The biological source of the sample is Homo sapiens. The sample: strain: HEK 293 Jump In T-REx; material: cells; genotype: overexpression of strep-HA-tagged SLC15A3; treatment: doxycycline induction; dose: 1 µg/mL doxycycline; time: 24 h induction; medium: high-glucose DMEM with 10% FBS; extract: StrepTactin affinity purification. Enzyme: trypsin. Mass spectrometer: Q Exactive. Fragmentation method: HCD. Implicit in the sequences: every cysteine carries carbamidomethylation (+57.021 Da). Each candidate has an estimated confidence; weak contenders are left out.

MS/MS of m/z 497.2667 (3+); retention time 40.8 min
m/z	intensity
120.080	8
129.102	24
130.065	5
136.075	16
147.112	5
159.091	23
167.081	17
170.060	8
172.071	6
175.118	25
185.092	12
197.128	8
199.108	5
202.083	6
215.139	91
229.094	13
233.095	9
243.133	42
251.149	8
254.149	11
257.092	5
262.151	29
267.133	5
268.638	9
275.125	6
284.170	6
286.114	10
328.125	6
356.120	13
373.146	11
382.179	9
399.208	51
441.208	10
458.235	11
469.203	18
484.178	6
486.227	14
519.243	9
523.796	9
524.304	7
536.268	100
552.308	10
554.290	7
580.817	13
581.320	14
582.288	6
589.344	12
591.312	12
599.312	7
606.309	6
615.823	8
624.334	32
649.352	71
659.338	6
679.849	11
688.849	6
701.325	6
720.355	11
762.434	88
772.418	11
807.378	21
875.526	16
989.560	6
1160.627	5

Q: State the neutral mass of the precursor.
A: Applying (m/z − 1.00728) × 3 yields 1488.778 Da.

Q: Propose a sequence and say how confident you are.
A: IESGGGNILIHHSR
Probability: 0.99
Alternatives: none in contention

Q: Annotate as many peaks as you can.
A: 172.071 [int. GN]; 175.118 [y1]; 202.083 [int. SGG]; 215.139 [a2]; 229.094 [int. GGN]; 243.133 [b2]; 251.149 [int. IH]; 262.151 [y2]; 268.638 [y4++]; 275.125 [int. HH]; 286.114 [int. GGGN]; 382.179 [y3-NH3]; 399.208 [y3]; 519.243 [y4-NH3]; 523.796 [y9++]; 536.268 [y4]; 552.308 [y10++]; 580.817 [y11++]; 581.320 [y11++ iso1]; 606.309 [b12-NH3++]; 615.823 [y12-NH3++]; 624.334 [y12++]; 649.352 [y5]; 679.849 [y13-H2O++]; 688.849 [y13++]; 762.434 [y6]; 875.526 [y7]; 989.560 [y8]; 1160.627 [y11]

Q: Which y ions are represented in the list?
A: y1, y2, y3, y4, y5, y6, y7, y8, y9, y10, y11, y12 and y13.

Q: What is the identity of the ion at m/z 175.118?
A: Ion y1 is the peak at m/z 175.118: the last residue (R), charge 1+.

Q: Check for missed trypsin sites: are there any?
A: No missed sites.

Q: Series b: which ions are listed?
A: b2.